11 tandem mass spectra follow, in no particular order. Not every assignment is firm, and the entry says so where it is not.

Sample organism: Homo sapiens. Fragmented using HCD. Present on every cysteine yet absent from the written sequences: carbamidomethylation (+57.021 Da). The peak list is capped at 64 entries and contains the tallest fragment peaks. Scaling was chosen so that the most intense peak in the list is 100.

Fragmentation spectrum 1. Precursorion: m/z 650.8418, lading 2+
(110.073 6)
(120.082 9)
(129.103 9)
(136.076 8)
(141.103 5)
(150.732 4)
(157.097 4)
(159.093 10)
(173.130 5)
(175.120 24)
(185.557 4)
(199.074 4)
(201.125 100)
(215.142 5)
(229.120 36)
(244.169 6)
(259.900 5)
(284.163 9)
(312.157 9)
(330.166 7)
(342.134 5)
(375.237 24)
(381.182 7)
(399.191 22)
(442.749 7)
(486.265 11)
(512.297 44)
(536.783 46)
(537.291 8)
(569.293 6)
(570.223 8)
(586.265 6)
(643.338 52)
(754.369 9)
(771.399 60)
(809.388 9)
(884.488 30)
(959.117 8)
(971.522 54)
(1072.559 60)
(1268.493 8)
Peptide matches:
1. N(+0.98)ITSLQMHSLR 99%
Bond coverage: 8 of 10
Taxon: Homo sapiens
Measured neutral mass: 1299.669 Da
Residues whose order the peaks leave open: N1-I2, S9-L10
Ions assigned: 201.125 a2 | 1072.559 y9 | 771.399 y6 | 971.522 y8 | 643.338 y5 | 536.783 y9^2+ | 512.297 y4 | 229.120 b2 | 884.488 y7 | 175.120 y1 | 375.237 y3 | 399.191 b4-H2O | 486.265 y8^2+ | 312.157 b3-H2O | 754.369 y6-NH3 | 330.166 b3 | 442.749 y7^2+ | 110.073 H immonium | 215.142 int IT

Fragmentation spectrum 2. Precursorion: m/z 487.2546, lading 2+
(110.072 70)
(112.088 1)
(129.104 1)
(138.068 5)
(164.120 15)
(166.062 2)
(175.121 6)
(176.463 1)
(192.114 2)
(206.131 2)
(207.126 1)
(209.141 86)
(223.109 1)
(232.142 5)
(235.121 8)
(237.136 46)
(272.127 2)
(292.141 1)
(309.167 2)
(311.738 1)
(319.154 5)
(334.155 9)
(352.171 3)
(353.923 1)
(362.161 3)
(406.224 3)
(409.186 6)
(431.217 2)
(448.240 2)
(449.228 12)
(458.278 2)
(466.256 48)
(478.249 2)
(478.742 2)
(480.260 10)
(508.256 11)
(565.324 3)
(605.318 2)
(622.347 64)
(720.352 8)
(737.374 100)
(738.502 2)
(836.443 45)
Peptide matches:
1. HVDGVPHGR 99%
Bond coverage: 7 of 8
Taxon: Homo sapiens
Measured neutral mass: 972.495 Da
Residues whose order the peaks leave open: P6-H7
Ions assigned: 737.374 y7 | 209.141 a2 | 110.072 H immonium | 622.347 y6 | 466.256 y4 | 237.136 b2 | 836.443 y8 | 449.228 y4-NH3 | 508.256 b5 | 480.260 a5 | 334.155 b3-H2O | 235.121 int PH | 720.352 y7-NH3 | 175.121 y1 | 409.186 b4 | 232.142 y2 | 565.324 y5 | 605.318 y6-NH3 | 478.742 prec-NH3^2+ | 478.249 prec-H2O^2+ | 272.127 int VDG | 207.126 int PH-CO | 292.141 int PHG | 112.088 R-NH3 immonium

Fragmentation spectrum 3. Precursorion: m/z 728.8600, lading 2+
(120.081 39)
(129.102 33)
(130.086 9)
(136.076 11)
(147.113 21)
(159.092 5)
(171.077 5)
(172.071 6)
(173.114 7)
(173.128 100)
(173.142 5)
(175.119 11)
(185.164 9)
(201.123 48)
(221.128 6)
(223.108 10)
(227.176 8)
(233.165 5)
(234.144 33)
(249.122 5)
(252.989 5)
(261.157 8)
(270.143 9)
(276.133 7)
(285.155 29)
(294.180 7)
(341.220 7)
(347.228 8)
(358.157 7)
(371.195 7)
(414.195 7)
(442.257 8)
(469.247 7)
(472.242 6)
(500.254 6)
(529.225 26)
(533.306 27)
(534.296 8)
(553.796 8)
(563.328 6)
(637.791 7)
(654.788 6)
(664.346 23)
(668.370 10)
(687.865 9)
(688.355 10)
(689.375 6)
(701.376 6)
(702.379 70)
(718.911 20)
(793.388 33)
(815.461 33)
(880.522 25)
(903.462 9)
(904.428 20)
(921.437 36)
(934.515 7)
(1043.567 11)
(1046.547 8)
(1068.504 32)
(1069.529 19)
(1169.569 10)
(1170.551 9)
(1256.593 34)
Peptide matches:
1. SLSTFQQ(+0.98)MWISK 99%
Bond coverage: 9 of 11
Measured neutral mass: 1455.705 Da
Residues whose order the peaks leave open: S1-L2, Q6-Q7
Ions assigned: 173.128 a2 | 201.123 b2 | 120.081 F immonium | 921.437 y7 | 1256.593 y10 | 129.102 y1-H2O | 234.144 y2 | 1068.504 y8 | 533.306 y4 | 664.346 y5 | 147.113 y1 | 904.428 y7-NH3 | 1169.569 y9 | 270.143 b3-H2O | 130.086 y1-NH3 | 347.228 y3 | 276.133 int FQ | 371.195 b4-H2O | 221.128 int TF-CO | 159.092 W immonium | 249.122 int TF

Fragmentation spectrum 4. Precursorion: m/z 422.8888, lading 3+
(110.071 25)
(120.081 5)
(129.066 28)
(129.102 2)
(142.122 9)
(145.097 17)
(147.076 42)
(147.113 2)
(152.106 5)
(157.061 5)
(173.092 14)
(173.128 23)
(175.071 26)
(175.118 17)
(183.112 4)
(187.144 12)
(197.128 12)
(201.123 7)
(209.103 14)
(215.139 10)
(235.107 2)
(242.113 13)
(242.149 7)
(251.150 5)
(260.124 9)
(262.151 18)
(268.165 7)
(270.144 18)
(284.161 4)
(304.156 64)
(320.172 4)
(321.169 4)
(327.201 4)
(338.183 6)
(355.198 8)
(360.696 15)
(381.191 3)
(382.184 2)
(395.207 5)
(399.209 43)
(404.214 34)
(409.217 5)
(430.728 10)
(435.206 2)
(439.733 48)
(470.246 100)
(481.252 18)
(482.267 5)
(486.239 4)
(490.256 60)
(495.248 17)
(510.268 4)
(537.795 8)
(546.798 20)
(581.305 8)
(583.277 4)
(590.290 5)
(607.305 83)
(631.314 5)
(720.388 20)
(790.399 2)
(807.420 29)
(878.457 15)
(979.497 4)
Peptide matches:
1. SSLTASLHAHSR 99%
Bond coverage: 10 of 11
Taxon: Homo sapiens
Measured neutral mass: 1265.645 Da
Residues whose order the peaks leave open: none
Ions assigned: 470.246 y4 | 607.305 y5 | 304.156 y5^2+ | 490.256 y9^2+ | 439.733 y8^2+ | 399.209 y3 | 147.076 a2 | 404.214 y7^2+ | 807.420 y7 | 175.071 b2 | 110.071 H immonium | 173.128 int SL-CO | 720.388 y6 | 546.798 y10^2+ | 270.144 b3-H2O | 262.151 y2 | 481.252 y9-H2O^2+ | 175.118 y1 | 145.097 int TA-CO | 360.696 y6^2+ | 878.457 y8 | 209.103 int HA | 173.092 int TA | 242.113 int TAS-H2O | 187.144 int LT-CO | 197.128 int LT-H2O | 215.139 int LT | 430.728 y8-H2O^2+ | 260.124 int TAS | 537.795 y10-H2O^2+ | 581.305 y11-H2O^2+ | 201.123 int SL | 338.183 int SLH | 157.061 b2-H2O | 409.217 int ASLH | 395.207 y7-H2O^2+ | 251.150 int LH | 183.112 int SL-H2O | 320.172 int SLH-H2O | 979.497 y9 | 382.184 y3-NH3 | 790.399 y7-NH3

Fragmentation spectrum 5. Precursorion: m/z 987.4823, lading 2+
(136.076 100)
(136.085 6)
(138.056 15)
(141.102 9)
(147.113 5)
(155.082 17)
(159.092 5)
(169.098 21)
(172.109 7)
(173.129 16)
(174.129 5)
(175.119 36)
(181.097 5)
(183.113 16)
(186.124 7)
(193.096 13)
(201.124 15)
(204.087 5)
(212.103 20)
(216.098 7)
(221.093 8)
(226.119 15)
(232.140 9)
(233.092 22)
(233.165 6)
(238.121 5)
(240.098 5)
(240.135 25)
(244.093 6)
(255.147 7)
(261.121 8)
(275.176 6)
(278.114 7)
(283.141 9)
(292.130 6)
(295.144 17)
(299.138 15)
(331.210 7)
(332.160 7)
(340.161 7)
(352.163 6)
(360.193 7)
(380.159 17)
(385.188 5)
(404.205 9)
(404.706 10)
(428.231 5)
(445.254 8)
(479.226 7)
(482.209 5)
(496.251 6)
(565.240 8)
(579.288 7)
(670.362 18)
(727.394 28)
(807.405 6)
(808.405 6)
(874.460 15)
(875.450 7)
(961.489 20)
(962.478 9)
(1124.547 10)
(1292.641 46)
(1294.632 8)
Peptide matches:
1. VTGYGGFPAYSFGPGANVGR 99%
Bond coverage: 11 of 19
Taxon: Homo sapiens
Measured neutral mass: 1972.950 Da
Residues whose order the peaks leave open: V1-T2, G3-F7, P8-A9, P14-A16
Ions assigned: 136.076 Y immonium | 1292.641 y13 | 175.119 y1 | 727.394 y8 | 240.135 b3-H2O | 169.098 int PA | 961.489 y10 | 212.103 int GPG | 670.362 y7 | 155.082 int GP | 183.113 b2-H2O | 173.129 a2 | 201.124 b2 | 874.460 y9 | 226.119 int PGA | 193.096 int GY-CO | 1124.547 y11 | 141.102 int PA-CO | 232.140 y2 | 283.141 int GPGA | 445.254 y4 | 221.093 int GY | 278.114 int GYG | 331.210 y3 | 332.160 int PAY | 340.161 int PGAN | 292.130 int SFG | 496.251 int PGANVG | 428.231 y4-NH3

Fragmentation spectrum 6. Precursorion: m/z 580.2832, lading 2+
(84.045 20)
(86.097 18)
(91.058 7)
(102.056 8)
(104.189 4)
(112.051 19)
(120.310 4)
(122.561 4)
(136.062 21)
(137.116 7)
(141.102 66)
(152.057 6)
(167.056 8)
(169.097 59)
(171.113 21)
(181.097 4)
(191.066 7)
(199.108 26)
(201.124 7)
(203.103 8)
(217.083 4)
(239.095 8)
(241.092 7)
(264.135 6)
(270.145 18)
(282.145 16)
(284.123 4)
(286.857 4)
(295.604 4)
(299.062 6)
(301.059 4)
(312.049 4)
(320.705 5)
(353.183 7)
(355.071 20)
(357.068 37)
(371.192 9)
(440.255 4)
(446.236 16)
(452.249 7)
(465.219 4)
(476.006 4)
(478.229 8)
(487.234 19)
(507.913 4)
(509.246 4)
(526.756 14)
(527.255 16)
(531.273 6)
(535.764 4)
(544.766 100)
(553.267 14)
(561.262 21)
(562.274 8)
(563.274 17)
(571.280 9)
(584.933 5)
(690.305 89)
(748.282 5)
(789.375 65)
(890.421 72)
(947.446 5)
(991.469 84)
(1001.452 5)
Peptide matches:
1. APTTVEDRVGD 99%
Bond coverage: 8 of 10
Taxon: Homo sapiens
Measured neutral mass: 1158.552 Da
Residues whose order the peaks leave open: R8-V9, G10-D11
Ions assigned: 544.766 y10^2+ | 690.305 y6 | 991.469 y9 | 890.421 y8 | 141.102 a2 | 789.375 y7 | 169.097 b2 | 199.108 int PT | 171.113 int PT-CO | 561.262 y5 | 84.045 E-H2O immonium | 487.234 y9-H2O^2+ | 270.145 b3 | 446.236 y4 | 571.280 prec-H2O^2+ | 371.192 b4 | 203.103 int TT | 102.056 E immonium | 201.124 int TV | 452.249 b5-H2O | 353.183 b4-H2O | 191.066 y2 | 535.764 y10-H2O^2+ | 181.097 int PT-H2O

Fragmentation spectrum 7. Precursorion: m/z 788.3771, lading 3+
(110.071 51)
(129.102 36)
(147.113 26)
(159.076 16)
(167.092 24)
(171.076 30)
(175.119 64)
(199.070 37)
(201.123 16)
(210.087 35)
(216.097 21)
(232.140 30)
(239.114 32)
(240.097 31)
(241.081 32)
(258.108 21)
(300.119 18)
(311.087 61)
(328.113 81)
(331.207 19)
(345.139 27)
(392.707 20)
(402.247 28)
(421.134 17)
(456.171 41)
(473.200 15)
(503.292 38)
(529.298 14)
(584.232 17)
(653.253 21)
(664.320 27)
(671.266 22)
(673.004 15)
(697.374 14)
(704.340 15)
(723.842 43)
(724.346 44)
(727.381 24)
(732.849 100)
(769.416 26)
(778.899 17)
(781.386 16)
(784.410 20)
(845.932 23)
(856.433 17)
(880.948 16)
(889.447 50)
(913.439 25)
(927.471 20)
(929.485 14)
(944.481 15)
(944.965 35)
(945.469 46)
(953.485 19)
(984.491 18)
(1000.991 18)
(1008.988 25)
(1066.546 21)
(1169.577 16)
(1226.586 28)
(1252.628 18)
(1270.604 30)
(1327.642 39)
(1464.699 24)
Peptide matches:
1. AQ(+0.98)EQQSLIHTNQAESHTAVGRG 45%
2. AQEQ(+0.98)QSLIHTNQAESHTAVGRG 30%
3. AQEQQSLIHTNQAESHTAVGRG isolated at M+1 10%
Taxon: Homo sapiens
Measured neutral mass: 2362.109 Da
Ions assigned (best match): 732.849 y14^2+ | 110.071 H immonium | 889.447 y17^2+ | 945.469 y18-NH3^2+ isotope | 724.346 y14-NH3^2+ | 723.842 y14-H2O^2+ | 1327.642 y13 | 944.965 y18-NH3^2+ | 232.140 y2 | 1226.586 y12 | 664.320 y13^2+ | 1008.988 y19-NH3^2+ | 913.439 y9 | 1464.699 y14 | 845.932 y16^2+ | 392.707 y8^2+ | 784.410 y8 | 953.485 y18^2+ | 984.491 y10 | 880.948 y17-NH3^2+ | 473.200 int EQQS | 944.481 y18-H2O^2+ | 697.374 y7

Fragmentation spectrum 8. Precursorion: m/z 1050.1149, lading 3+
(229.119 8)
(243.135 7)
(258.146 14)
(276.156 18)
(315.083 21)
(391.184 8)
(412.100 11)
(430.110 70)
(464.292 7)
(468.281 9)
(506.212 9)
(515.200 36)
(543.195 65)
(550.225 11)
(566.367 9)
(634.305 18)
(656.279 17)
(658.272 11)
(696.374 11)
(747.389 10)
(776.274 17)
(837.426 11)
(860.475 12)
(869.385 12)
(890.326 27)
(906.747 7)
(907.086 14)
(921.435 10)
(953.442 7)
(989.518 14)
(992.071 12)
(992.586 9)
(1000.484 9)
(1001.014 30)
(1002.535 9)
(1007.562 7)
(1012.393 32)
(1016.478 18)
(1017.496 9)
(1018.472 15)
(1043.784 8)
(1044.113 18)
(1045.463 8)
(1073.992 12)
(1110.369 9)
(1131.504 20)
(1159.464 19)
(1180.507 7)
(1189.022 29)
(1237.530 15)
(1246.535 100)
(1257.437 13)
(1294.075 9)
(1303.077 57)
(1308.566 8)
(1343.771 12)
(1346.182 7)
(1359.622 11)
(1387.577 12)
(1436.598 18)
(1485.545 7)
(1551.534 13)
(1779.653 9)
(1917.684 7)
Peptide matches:
1. EEGDLLDDDDNEDRGDDQLELIKDDEK 90%
Bond coverage: 15 of 26
Taxon: Homo sapiens
Measured neutral mass: 3147.323 Da
Residues whose order the peaks leave open: E1-D4, N11-D13, R14-L19, E26-K27
Ions assigned: 1246.535 y21^2+ | 1303.077 y22^2+ | 1189.022 y20^2+ | 1131.504 y19^2+ | 634.305 y5 | 1044.113 prec-H2O^3+ | 276.156 y2 | 1016.478 y17^2+ | 1237.530 y21-H2O^2+ | 989.518 y8 | 258.146 y2-H2O | 1073.992 y18^2+ | 860.475 y7 | 837.426 y14^2+ | 1359.622 y23^2+ | 747.389 y6 | 506.212 y4 | 1294.075 y22-H2O^2+ | 391.184 y3 | 1180.507 y20-NH3^2+

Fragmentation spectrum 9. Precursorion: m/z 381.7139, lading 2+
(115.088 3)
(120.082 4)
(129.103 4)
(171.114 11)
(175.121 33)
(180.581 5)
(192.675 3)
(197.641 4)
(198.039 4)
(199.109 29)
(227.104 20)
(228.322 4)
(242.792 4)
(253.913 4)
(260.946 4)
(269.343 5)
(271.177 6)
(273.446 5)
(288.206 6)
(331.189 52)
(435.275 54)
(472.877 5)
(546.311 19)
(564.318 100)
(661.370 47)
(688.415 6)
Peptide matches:
1. TPEFLR 99%
Bond coverage: 5 of 5
Measured neutral mass: 761.413 Da
Residues whose order the peaks leave open: none
Ions assigned: 564.318 y4 | 435.275 y3 | 331.189 y5^2+ | 661.370 y5 | 175.121 y1 | 199.109 b2 | 227.104 int PE | 546.311 y4-H2O | 171.114 a2 | 271.177 y2-NH3 | 288.206 y2 | 120.082 F immonium

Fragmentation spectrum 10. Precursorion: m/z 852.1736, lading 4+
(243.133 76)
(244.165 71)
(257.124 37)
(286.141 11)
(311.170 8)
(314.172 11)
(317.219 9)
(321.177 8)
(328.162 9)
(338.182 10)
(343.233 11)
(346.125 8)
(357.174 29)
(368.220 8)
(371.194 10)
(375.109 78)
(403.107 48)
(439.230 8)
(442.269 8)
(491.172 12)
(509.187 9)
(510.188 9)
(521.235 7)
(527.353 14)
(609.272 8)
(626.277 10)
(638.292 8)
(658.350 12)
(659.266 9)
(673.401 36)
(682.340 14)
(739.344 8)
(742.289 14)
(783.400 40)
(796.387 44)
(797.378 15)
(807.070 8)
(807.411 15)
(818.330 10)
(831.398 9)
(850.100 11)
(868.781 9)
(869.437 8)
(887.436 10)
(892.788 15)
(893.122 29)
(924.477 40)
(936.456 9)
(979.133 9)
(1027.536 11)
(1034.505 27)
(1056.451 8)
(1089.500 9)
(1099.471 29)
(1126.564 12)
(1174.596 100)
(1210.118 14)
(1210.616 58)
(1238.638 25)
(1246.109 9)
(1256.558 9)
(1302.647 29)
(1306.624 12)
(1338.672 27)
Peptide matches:
1. LEAGVEMAGQAPSQEDRAQVVSNLKGISMSSSK isolated at M+1 90%
Bond coverage: 13 of 32
Taxon: Homo sapiens
Measured neutral mass: 3404.665 Da (M+1 peak)
Residues whose order the peaks leave open: L1-E2, E6-A8, G9-Q10, P12-V20, S22-L24, G26-I27, S28-S30, S31-K33
Ions assigned: 1174.596 y22^2+ | 243.133 b2 | 1210.616 y23^2+ isotope | 796.387 y8 | 783.400 y22^3+ | 924.477 y9 | 257.124 int AGQ | 1302.647 y25^2+ | 357.174 int EAGV | 1034.505 b20^2+ | 1238.638 y12 | 807.411 y23^3+ isotope | 1210.118 y23^2+ | 286.141 int GVE | 314.172 b3 | 626.277 y6 | 371.194 b4 | 328.162 int AGQA | 868.781 y25^3+ | 979.133 y28^3+ | 321.177 y3 | 807.070 y23^3+ | 521.235 y5-H2O

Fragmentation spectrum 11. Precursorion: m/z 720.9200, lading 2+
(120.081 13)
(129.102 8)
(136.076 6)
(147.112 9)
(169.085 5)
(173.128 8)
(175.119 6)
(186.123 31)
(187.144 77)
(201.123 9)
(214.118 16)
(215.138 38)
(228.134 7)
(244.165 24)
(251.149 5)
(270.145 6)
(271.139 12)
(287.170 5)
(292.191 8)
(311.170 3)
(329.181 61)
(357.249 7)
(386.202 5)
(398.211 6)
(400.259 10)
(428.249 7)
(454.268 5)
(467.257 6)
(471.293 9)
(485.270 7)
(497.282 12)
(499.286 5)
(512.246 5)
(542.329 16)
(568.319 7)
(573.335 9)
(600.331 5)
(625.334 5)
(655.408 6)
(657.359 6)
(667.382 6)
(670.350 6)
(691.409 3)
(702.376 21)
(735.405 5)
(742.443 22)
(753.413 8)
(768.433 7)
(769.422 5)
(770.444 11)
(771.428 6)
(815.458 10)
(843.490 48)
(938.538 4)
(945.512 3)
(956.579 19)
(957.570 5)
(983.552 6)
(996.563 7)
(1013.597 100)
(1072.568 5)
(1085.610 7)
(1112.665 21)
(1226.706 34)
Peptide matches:
1. TINVGLTSIANLPK 99%
Bond coverage: 12 of 13
Taxon: Homo sapiens
Measured neutral mass: 1439.825 Da
Residues whose order the peaks leave open: T1-I2
Ions assigned: 1013.597 y10 | 187.144 a2 | 329.181 b3 | 843.490 y8 | 215.138 b2 | 1226.706 y12 | 186.123 int NV-CO | 244.165 y2 | 742.443 y7 | 1112.665 y11 | 956.579 y9 | 542.329 y5 | 214.118 int NV | 271.139 int NVG | 471.293 y4 | 201.123 int SI | 147.112 y1 | 129.102 y1-H2O | 173.128 int SI-CO | 428.249 b4 | 228.134 int IN | 357.249 y3 | 485.270 b5 | 996.563 y10-NH3 | 467.257 b5-H2O | 655.408 y6 | 386.202 int SIAN | 454.268 y4-NH3 | 311.170 b3-H2O